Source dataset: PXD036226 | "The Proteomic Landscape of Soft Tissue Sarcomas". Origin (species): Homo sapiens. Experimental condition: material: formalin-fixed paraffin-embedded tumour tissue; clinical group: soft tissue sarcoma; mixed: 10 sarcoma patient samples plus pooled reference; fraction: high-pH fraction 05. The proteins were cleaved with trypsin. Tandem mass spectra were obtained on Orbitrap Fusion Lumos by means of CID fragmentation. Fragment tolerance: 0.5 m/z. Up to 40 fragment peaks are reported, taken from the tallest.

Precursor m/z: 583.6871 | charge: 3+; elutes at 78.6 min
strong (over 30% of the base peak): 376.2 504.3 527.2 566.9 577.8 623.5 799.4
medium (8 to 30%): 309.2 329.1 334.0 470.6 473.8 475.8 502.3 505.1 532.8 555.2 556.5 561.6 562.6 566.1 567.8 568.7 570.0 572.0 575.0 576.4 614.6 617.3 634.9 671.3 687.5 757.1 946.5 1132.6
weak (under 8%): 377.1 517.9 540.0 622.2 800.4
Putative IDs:
1. (+229.16)-VTGALQFGELQK(+229.16) (confidence 0.99)
PTMs: a TMT 6/10/11-plex tag on the N-terminus and a TMT 6/10/11-plex tag on K12
Calculated monoisotopic mass: 1748.0238 Da
Share of listed intensity explained: 70%
Bond coverage: 8 of 11
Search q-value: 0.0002
Neutral mass: 1748.039 Da
Matched peaks: [(623.5, "b(10)++"), (504.3, "y(2)"), (566.9, "b(9)++"), (376.2, "y(1)"), (577.8, "precursor-H2O+++"), (799.4, "b(6)"), (473.8, "b(7)++"), (687.5, "b(11)++"), (502.3, "b(8)++"), (505.1, "y(2) M+1"), (617.3, "y(3)"), (1132.6, "b(9)"), (309.2, "y(3)++"), (671.3, "b(5)"), (946.5, "b(7)"), (329.1, "b(1)"), (475.8, "y(6)++"), (540.0, "y(7)++"), (377.1, "y(1) M+1"), (800.4, "b(6) M+1")]